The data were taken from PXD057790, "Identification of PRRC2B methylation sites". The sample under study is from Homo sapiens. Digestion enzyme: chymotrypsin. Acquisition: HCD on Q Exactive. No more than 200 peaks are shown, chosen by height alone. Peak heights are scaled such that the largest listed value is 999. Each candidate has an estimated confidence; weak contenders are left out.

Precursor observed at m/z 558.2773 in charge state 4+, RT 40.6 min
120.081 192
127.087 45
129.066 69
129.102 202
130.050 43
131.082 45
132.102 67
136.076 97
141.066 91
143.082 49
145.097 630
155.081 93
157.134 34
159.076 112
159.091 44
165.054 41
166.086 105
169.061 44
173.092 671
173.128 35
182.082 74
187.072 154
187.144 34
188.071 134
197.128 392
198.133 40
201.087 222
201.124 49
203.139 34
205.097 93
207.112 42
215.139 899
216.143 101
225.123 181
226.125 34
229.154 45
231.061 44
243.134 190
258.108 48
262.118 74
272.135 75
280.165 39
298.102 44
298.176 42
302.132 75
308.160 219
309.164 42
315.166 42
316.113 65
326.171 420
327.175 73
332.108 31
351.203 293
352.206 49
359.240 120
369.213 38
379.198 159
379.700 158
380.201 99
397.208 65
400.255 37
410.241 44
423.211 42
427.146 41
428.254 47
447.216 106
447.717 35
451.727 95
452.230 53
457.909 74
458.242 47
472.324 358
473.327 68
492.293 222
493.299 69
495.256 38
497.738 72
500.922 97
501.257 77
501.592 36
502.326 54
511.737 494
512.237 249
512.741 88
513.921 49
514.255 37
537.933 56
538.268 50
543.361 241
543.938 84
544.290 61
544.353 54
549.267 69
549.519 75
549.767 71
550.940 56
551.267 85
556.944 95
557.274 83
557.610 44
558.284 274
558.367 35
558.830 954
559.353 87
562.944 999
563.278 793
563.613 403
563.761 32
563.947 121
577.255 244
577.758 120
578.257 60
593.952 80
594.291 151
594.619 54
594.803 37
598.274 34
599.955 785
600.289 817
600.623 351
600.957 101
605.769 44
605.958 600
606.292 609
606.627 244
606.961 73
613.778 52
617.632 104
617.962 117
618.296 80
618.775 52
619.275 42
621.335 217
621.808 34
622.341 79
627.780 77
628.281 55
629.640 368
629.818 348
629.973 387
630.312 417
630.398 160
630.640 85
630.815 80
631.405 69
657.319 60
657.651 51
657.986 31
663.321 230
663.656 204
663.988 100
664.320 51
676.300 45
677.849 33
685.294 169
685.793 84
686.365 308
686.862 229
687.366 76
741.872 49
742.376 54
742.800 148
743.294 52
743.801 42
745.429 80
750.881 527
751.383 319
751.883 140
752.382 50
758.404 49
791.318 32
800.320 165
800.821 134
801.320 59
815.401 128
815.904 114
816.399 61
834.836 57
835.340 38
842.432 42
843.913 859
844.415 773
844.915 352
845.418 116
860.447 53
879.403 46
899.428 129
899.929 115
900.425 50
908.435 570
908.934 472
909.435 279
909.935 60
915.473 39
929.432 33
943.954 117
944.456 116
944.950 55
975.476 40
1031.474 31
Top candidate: ELTAEGEEIAREGSHEARVF (0.90)
PTMs: none; Molecular formula: C94H148N28O35; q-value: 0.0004; Protein: Phenylalanine--tRNA ligase alpha subunit (FARSA, Q9Y285); Protein's organism: Homo sapiens; Order taken from the database: E1-L2, A10-E12, G13-H15, A17-V19
Fragment annotation: 166.086 [y1+], 492.293 [y4+], 621.335 [y5+], 451.727 [y8++], 629.818 [y11++], 686.365 [y12++], 457.909 [y12+++], 750.881 [y13++], 500.922 [y13+++], 815.401 [y14++], 543.938 [y14+++], 843.913 [y15++], 562.944 [y15+++], 908.435 [y16++], 605.958 [y16+++], 943.954 [y17++], 629.640 [y17+++], 663.321 [y18+++], 497.738 [y18++++], 243.134 [b2+], 677.849 [y12-NH3++], 741.872 [y13-H2O++], 899.428 [y16-H2O++], 225.123 [b2-H2O+], 326.171 [b3-H2O+], 397.208 [b4-H2O+], 215.139 [a2+], 145.097 [internal-TA-CO], 155.081 [internal-TA-H2O], 159.076 [internal-EG-CO], 169.061 [internal-EG-H2O], 173.092 [internal-TA], 187.072 [internal-EG], 201.087 [internal-AE], 258.108 [internal-AEG], 298.102 [internal-EGE-H2O], 302.132 [internal-TAE], 316.113 [internal-EGE], 120.081 [immonium F], 216.143 [a2+ iso1], 226.125 [b2-H2O+ iso1], 327.175 [b3-H2O+ iso1], 452.230 [y8++ iso1], 458.242 [y12+++ iso1], 493.299 [y4+ iso1], 501.257 [y13+++ iso1], 501.592 [y13+++ iso2], 563.278 [y15+++ iso1], 563.613 [y15+++ iso2], 563.947 [y15+++ iso3], 606.292 [y16+++ iso1], 606.627 [y16+++ iso2], 606.961 [y16+++ iso3], 622.341 [y5+ iso1], 629.973 [y17+++ iso1], 630.312 [y17+++ iso2], 663.656 [y18+++ iso1], 663.988 [y18+++ iso2], 664.320 [y18+++ iso3], 686.862 [y12++ iso1], 687.366 [y12++ iso2], 742.376 [y13-H2O++ iso1], 751.383 [y13++ iso1], 751.883 [y13++ iso2], 752.382 [y13++ iso3], 815.904 [y14++ iso1], 816.399 [y14++ iso2], 844.415 [y15++ iso1], 844.915 [y15++ iso2], 845.418 [y15++ iso3], 899.929 [y16-H2O++ iso1], 900.425 [y16-H2O++ iso2], 908.934 [y16++ iso1], 909.435 [y16++ iso2], 909.935 [y16++ iso3], 944.456 [y17++ iso1], 944.950 [y17++ iso2]